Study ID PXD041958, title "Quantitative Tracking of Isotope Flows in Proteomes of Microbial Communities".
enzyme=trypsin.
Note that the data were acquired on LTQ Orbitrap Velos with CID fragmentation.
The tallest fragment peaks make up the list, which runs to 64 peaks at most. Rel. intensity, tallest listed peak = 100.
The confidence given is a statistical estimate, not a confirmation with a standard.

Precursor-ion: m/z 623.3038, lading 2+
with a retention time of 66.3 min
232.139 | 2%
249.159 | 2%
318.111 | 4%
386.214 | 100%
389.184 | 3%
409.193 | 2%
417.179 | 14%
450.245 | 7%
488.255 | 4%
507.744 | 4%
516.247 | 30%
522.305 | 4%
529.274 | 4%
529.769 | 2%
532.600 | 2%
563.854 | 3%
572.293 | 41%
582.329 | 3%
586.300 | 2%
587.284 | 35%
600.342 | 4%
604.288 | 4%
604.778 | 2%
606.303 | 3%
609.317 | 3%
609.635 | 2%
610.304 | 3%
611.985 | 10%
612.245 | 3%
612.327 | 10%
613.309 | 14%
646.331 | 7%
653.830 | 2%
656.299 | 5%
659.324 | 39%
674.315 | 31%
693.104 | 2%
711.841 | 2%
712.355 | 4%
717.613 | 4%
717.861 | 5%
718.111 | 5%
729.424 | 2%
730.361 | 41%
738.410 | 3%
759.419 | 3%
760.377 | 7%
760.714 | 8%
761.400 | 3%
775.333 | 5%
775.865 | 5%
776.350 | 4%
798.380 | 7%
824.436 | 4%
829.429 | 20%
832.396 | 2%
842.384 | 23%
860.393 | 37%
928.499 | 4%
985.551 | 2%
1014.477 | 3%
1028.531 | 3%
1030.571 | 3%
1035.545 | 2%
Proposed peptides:
1. GMEVVASWPGGR (0.99)
Mods: none; Theoretical neutral mass: 1244.5972 Da; Neutral mass: 1244.593 Da; Stretches of unproven order: G1-M2, P9-G10, G11-R12
What each peak is:
232.14  y2
318.11  b3
386.21  y4
389.18  a4
417.18  b4
488.26  a5
516.25  b5
529.27  y10^2
572.29  y5
587.28  b6
656.30  b7-18
659.32  y6
674.32  b7
712.36  y7-18
730.36  y7
829.43  y8
832.40  a8
842.38  b8-18
860.39  b8
928.50  y9
1014.48  b10